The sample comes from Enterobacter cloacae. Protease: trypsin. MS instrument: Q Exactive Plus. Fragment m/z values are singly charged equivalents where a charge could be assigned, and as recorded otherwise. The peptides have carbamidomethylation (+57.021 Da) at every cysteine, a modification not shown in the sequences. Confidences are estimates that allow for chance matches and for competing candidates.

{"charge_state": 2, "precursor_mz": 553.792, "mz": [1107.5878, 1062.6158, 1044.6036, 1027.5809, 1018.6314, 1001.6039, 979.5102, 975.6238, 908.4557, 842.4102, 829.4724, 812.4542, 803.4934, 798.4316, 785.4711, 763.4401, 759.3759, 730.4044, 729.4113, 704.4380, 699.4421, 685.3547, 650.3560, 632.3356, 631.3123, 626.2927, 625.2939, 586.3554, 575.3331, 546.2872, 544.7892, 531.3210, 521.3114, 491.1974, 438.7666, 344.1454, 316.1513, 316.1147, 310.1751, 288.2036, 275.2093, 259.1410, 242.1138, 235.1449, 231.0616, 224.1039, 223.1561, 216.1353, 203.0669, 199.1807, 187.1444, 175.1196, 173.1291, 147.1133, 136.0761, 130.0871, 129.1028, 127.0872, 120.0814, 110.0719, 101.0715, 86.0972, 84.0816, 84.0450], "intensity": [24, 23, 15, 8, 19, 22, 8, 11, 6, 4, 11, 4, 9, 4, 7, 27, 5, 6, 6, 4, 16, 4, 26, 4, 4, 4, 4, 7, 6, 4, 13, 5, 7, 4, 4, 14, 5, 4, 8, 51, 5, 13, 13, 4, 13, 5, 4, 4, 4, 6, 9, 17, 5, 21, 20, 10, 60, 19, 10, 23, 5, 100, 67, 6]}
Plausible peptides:
#1 DDIIEVM(ox)KK (prob. 99%)
Modified residues: oxidation on M7 | Elemental formula: C47H83N11O17S | Calculated monoisotopic mass: 1105.5689 Da | Neutral mass: 1105.569 Da | Residues whose order the peaks leave open: V6-M7
Ions assigned: y1 at 147.1133 | y2 at 275.2093 | y4 at 521.3114 | y5 at 650.3560 | y6 at 763.4401 | y7^2 at 438.7666 | b2 at 231.0616 | b3 at 344.1454 | y1-18 at 129.1028 | y1-17 at 130.0871 | y5-64 at 586.3554 | y6-64 at 699.4421 | a2 at 203.0669 | a3 at 316.1513 | p-18^2 at 544.7892 | Imm-E-18 at 84.0450 | Imm-K-17 at 84.0816 | Imm-L/I at 86.0972